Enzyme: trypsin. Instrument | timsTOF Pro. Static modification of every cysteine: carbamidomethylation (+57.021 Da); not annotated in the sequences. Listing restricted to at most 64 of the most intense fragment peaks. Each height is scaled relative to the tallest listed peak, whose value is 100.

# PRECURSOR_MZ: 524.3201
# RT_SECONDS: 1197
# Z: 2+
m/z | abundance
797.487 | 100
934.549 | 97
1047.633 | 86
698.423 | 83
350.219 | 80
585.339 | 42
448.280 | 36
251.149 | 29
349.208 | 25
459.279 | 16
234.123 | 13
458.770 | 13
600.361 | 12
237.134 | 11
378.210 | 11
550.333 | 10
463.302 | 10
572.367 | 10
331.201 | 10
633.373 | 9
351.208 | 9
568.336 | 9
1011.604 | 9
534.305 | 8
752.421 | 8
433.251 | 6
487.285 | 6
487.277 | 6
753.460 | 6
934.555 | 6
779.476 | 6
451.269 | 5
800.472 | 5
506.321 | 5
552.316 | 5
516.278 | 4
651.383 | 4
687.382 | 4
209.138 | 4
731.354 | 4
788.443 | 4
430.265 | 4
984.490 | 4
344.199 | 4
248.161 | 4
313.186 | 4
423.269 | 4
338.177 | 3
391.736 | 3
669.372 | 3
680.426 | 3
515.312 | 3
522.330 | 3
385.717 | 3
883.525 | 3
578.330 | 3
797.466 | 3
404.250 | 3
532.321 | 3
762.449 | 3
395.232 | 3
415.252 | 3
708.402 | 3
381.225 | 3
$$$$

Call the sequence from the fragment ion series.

The neutral mass calculated from the precursor m/z 524.3201 and charge 2+ is 1046.626 Da.

y-ion ladder, read starting at the C-terminus, from H2O plus a proton (19.018):
y2 248.161: +229.143 = a gap (could be K + T, in either order)
y3 349.208: +101.047 = T
y4 448.280: +99.072 = V
y5 585.339: +137.059 = H
y6 698.423: +113.084 = L/I
y7 797.487: +99.064 = V
y8 934.549: +137.062 = H
Whole peptide (MH+) minus the last y ion: 113.08 = L/I

Take a proton (1.007) as the start and read the b series from the N-terminus:
b2 251.149: +250.142 = a gap (could be H + L/I, in either order)
b3 350.219: +99.070 = V
b4 463.302: +113.083 = L/I
b5 600.361: +137.059 = H
b7 800.472: +200.111 = a gap (could be L/I + S, or T + V, in either order)
Step from the last b ion to MH+ less water: 229.15 = a gap (could be K + T, in either order)

That gives LHVLHVT<229.143>; these steps do not settle the rest. L stands for leucine or isoleucine, which have the same mass.

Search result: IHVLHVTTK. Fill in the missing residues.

229.143 = TK (calculated 229.143)
Calculated mass 1046.624 Da; observed 1046.626 Da.

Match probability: 0.99
Interpreted peaks: 209.138 (int. HV-28); 237.134 (int. HV); 248.161 (y2); 251.149 (b2); 331.201 (y3-18); 349.208 (y3); 350.219 (b3); 391.736 (b7-18^2); 430.265 (y4-18); 448.280 (y4); 451.269 (b8^2); 458.770 (y8-18^2); 463.302 (b4); 487.277 (int. HVLH); 515.312 (precursor-18^2); 572.367 (a5); 585.339 (y5); 600.361 (b5); 698.423 (y6); 779.476 (y7-18); 797.487 (y7); 800.472 (b7); 883.525 (b8-18); 934.549 (y8); 1047.633 (precursor)